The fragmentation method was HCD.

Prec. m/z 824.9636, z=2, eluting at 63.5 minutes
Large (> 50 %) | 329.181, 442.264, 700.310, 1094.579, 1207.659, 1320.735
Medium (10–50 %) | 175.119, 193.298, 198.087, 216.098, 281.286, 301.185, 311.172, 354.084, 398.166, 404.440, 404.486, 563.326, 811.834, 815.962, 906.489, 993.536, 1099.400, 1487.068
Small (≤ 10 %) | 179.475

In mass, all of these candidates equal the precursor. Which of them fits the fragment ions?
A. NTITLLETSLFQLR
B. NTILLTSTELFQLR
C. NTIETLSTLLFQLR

Option B: NTILLTSTELFQLR.

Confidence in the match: confident, 99%
Matched peaks: y1 (175.119), b2-18 (198.087), b2 (216.098), a3 (301.185), b3-18 (311.172), b3 (329.181), b4 (442.264), y4 (563.326), precursor-18^2 (815.962), y7 (906.489), y8 (993.536), y9 (1094.579), y10 (1207.659), y11 (1320.735)